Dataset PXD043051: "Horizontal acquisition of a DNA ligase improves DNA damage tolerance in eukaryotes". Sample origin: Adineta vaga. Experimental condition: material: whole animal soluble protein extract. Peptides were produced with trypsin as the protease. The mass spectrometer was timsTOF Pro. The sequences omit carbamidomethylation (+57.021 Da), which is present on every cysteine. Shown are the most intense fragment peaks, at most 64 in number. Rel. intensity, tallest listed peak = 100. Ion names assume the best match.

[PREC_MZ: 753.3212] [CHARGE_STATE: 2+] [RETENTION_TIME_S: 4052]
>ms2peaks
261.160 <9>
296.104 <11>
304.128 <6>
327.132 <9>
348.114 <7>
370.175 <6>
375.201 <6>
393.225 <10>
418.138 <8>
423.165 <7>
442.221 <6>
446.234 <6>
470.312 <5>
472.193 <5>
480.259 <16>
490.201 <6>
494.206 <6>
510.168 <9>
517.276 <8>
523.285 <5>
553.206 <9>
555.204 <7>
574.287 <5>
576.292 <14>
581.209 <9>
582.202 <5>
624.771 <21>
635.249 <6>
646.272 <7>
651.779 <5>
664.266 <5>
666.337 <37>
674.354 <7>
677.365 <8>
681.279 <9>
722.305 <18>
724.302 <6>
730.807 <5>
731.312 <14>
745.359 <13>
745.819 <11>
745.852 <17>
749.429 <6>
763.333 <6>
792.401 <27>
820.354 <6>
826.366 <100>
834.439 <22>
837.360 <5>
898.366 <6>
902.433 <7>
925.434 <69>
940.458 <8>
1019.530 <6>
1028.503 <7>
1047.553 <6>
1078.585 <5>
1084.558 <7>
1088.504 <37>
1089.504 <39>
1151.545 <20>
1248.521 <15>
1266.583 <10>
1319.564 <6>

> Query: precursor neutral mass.
1504.628 Da; that is (m/z − 1.00728) times 2.

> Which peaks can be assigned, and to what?
y3 = 393.225; b4 = 418.138; y4 = 480.259; ACYV internal = 494.206; a5 = 553.206; b5 = 581.209; y9++ = 624.771; y10-NH3++ = 651.779; y5 = 666.337; y6 = 826.366; y7 = 925.434; y8 = 1088.504; y8 isotope = 1089.504; y9 = 1248.521; y10 = 1319.564

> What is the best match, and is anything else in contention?
DAACYVCWSFAR
ID confidence: almost certain, 99%

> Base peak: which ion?
Peak m/z 826.366 -> y6: the last 6 residues (CWSFAR), charge 1+.

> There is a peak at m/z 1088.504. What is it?
That peak, m/z 1088.504, is y8: the last 8 residues (YVCWSFAR), charge 1+.

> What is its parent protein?
Tubulin-specific chaperone D (XAT740_LOCUS32073, A0A815I8L3, Adineta ricciae), residues 491 to 502 (shared; other genes: 7).

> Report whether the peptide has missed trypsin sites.
No site was missed.